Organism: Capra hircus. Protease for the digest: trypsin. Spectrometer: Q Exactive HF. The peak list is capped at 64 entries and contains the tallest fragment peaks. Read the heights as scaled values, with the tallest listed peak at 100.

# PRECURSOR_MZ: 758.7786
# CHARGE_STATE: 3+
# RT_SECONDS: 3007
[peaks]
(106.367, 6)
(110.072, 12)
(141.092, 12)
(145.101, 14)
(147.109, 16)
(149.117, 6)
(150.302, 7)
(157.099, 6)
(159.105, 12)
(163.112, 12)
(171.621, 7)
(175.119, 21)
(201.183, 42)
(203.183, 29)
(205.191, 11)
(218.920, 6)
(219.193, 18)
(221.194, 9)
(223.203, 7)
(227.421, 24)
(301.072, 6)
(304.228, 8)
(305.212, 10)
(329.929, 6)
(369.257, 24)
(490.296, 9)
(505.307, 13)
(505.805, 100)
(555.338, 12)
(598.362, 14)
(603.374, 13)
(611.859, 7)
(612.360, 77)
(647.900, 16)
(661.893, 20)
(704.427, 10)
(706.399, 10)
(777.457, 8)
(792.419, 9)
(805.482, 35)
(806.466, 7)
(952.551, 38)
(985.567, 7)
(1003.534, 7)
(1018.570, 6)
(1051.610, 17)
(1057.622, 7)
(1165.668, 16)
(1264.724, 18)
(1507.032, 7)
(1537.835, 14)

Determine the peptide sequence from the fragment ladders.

Taking the precursor at m/z 758.7786 with its charge of 3+, we get a neutral mass of 2273.314 Da.

From the C-terminus, the y series, with water plus one proton (19.018) as its origin:
y1 175.119: +156.101 = R
y? 490.296: +315.177 = an unassigned stretch
y? 603.374: +113.078 = L/I
y? 704.427: +101.053 = T
y? 805.482: +101.055 = T
y? 952.551: +147.069 = F
y? 1051.610: +99.059 = V
y? 1165.668: +114.058 = N
y? 1264.724: +99.056 = V
y? 1537.835: +273.111 = a gap, perhaps C(+57.02) + L/I, or S + W
MH+ minus the last y ion: 736.49 = K(+304.21) with the terminal +304.21

Putting the steps together: [iTRAQ8plex]-K[iTRAQ8plex]<gap 273.111>VNVFTTL<gap 315.177>R. This is not a full sequence. Each L may be isoleucine.

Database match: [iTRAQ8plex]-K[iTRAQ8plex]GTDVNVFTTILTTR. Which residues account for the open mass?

273.111: GTD, 273.096 by calculation
315.177: LTT, 315.179 by calculation
Whole peptide: calculated 2273.320 Da, measured 2273.314.

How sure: 99%
What each peak is: 175.119 y1, 305.212 tag ion, 369.257 b1++, 490.296 y4, 505.805 b4++, 555.338 b5++, 603.374 y5, 612.360 b6++, 661.893 b7++, 704.427 y6, 777.457 b9-NH3++, 805.482 y7, 952.551 y8, 1051.610 y9, 1165.668 y10, 1264.724 y11, 1537.835 y14